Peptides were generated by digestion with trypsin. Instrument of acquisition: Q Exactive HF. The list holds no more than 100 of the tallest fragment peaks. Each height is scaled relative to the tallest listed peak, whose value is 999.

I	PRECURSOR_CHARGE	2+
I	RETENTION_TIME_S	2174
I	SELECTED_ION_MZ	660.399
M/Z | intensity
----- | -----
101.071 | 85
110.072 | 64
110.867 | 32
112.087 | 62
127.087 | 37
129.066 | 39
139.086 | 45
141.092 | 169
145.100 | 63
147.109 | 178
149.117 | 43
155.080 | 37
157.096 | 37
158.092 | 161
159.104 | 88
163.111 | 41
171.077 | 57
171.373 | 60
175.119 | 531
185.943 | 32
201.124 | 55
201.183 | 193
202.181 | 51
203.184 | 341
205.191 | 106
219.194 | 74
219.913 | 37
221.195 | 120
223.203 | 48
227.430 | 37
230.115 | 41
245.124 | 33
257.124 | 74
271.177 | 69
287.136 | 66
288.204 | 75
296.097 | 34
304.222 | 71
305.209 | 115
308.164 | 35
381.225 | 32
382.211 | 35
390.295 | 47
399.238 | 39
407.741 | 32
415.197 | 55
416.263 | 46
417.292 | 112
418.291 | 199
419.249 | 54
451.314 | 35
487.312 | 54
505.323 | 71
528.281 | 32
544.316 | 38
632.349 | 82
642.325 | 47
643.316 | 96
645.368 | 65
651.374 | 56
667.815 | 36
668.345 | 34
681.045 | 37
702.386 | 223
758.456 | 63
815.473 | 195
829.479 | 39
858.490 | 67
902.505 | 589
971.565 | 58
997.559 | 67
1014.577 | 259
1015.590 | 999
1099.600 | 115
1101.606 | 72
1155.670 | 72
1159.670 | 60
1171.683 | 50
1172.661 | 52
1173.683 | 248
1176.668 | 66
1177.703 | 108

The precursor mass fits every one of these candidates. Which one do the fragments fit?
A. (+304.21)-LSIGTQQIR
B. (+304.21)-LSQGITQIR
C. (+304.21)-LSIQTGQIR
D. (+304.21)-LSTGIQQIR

A - (+304.21)-LSIGTQQIR.

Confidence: confident
Fragment matches: 175.12 -> y1, 288.20 -> y2, 416.26 -> y3, 544.32 -> y4, 645.37 -> y5, 702.39 -> y6, 815.47 -> y7, 902.51 -> y8, 418.29 -> b1, 505.32 -> b2, 158.09 -> y1-17, 271.18 -> y2-17, 399.24 -> y3-17, 487.31 -> b2-18, 1014.58 -> b7-18, 1015.59 -> b7-17, 390.30 -> a1, 201.12 -> SI internal, 230.12 -> TQ internal, 257.12 -> QQ internal, 287.14 -> GTQ internal, 101.07 -> immonium Q, 112.09 -> immonium R-17